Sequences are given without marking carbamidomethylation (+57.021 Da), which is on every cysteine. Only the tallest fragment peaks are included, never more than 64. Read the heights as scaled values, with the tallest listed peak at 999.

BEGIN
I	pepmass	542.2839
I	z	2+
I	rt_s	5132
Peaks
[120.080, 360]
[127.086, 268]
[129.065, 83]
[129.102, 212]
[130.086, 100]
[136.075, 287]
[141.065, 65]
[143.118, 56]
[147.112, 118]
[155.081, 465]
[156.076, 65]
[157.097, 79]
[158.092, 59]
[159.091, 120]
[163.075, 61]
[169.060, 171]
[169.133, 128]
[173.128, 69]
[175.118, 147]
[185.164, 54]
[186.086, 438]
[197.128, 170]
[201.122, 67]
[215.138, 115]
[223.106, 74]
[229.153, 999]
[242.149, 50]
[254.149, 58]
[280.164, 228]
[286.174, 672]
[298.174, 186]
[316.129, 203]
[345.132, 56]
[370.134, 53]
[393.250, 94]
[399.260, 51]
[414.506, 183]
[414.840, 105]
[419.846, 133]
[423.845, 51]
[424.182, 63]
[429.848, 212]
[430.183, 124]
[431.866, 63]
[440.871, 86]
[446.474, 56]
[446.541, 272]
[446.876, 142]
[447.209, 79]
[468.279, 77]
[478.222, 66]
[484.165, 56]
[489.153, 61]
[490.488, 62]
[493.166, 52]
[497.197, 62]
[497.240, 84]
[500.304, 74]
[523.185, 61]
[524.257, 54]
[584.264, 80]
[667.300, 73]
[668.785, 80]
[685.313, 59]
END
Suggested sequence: GQSDPVTIGPL - almost certain, 99%
Elemental formula: C47H78N12O17
Theoretical neutral mass: 1082.5608 Da
Error: -7.0 ppm
Bonds covered: 5 of 10
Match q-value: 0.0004
Protein match: Titin (Ttn, A2ASS6)
Protein positions: 29331-29341
Protein's organism: Mus musculus
Precursor neutral mass: 1082.553 Da
Termini: one end was not made by the enzyme
What each peak is:
158.092	a2
169.060	b2-NH3
186.086	b2
229.153	y2
280.164	internal-PVT-H2O
286.174	y3
298.174	internal-PVT
370.134	b4-H2O
399.260	y4
468.279	internal-PVTIG
500.304	y5
584.264	b6
667.300	b7-H2O
685.313	b7

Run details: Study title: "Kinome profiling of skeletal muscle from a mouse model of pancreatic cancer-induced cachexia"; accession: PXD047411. The biological material was derived from Mus musculus. For digestion, trypsin was used. Instrument = Q Exactive HF; fragmentation = HCD.